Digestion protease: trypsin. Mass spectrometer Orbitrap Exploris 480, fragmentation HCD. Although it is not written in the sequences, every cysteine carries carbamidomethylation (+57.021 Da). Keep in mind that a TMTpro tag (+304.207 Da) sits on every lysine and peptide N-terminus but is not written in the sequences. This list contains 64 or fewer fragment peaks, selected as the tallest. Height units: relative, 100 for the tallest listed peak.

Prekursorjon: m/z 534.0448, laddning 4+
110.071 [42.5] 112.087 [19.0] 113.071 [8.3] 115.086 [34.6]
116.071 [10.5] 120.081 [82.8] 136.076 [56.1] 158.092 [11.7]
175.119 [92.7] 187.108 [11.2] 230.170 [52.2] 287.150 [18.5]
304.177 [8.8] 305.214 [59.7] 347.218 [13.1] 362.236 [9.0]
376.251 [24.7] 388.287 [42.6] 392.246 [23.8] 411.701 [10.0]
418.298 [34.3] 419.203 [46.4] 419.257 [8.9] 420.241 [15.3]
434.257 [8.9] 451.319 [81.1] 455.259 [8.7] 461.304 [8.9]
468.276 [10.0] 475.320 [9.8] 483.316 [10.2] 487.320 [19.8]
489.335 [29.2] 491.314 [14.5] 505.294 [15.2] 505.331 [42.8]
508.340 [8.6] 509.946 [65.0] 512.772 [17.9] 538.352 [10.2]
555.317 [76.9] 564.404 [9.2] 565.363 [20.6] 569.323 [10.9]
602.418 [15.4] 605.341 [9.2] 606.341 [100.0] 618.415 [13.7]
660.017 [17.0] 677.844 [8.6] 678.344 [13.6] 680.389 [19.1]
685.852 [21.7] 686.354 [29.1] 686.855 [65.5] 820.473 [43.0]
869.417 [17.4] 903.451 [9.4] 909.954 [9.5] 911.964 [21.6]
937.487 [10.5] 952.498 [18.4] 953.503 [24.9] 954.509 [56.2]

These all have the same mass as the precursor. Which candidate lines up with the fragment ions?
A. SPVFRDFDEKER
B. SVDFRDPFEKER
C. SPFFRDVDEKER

Choice B, SVDFRDPFEKER. Tally of matched b and y ions: 2 for A, 8 for B and 2 for C.

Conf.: almost certain, 99%
Annotated peaks: 112.087 imm R-NH3 | 120.081 imm F | 158.092 y1-NH3 | 175.119 y1 | 305.214 intact tag | 392.246 b1 | 419.203 internal DFR | 455.259 b5++ | 491.314 b2 | 509.946 y9+++ | 512.772 b6++ | 555.317 y6++ | 606.341 b3